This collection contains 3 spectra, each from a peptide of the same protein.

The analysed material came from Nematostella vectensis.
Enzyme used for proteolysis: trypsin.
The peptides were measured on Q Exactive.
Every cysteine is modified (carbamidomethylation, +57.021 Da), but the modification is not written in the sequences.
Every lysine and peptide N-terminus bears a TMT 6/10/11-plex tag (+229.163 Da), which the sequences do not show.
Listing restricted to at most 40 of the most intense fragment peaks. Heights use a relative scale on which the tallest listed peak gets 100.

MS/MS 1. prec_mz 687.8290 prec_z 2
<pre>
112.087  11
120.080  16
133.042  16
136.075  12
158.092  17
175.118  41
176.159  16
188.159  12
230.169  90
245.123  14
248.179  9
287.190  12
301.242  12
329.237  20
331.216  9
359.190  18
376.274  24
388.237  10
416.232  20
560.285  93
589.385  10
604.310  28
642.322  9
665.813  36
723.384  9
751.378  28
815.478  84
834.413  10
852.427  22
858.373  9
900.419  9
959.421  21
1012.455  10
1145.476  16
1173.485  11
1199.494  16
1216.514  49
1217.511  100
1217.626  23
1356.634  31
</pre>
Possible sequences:
1. GETSFTCTSR, probability 99%
Ions assigned:
cleaved tag 230.169
y1 175.118
b5 751.378
b4 604.310
b6 852.427
y8 959.421
b2 416.232
y1-NH3 158.092
C(cam) immonium 133.042
F immonium 120.080
y2-NH3 245.123
b1 287.190
R-NH3 immonium 112.087
b6-H2O 834.413
b7 1012.455
a2 388.237
y7 858.373
a5 723.384

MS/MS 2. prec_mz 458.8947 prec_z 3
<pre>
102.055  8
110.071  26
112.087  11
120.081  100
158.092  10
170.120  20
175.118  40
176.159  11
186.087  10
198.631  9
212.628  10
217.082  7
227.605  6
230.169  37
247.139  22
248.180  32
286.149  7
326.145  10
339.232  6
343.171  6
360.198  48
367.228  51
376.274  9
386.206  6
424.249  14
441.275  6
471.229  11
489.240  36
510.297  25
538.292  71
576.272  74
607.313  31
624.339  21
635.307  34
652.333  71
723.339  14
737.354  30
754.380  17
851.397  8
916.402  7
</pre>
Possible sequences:
1. HGNNFSEGQR, probability 99%
Ions assigned:
F immonium 120.081
y5 576.272
b3 538.292
b4 652.333
b1 367.228
y3 360.198
y1 175.118
cleaved tag 230.169
y4 489.240
b4-NH3 635.307
H immonium 110.071
a3 510.297
a4 624.339
b2 424.249
y6 723.339
y4-H2O 471.229
R-NH3 immonium 112.087
GQ internal 186.087
y1-NH3 158.092
b2++ 212.628
E immonium 102.055
SE internal 217.082
y2-NH3 286.149
y3-NH3 343.171
a1 339.232

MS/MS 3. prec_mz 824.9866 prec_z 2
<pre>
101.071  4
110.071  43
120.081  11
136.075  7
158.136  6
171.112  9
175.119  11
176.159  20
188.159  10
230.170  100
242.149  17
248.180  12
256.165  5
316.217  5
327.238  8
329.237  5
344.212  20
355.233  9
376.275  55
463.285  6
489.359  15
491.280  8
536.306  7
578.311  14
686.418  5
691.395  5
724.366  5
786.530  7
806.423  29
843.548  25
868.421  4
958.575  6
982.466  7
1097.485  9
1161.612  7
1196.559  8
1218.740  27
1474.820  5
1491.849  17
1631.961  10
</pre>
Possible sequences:
1. NFSLDGPSLIK, probability 99%
Ions assigned:
cleaved tag 230.170
y1 376.275
b5 806.423
y6 843.548
b1 344.212
y2 489.359
b3 578.311
F immonium 120.081
b2 491.280
y5 786.530
y7 958.575
a2 463.285
b4 691.395
a1 316.217

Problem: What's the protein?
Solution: Sushi/von Willebrand factor type A/EGF/pentraxin domain-containing 1 (NEMVEDRAFT_v1g199450, A7RMV0).

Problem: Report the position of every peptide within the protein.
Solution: NFSLDGPSLIK (323-333), HGNNFSEGQR (617-626), GETSFTCTSR (800-809).

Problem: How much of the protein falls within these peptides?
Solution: Coverage 3% (31/1026 residues).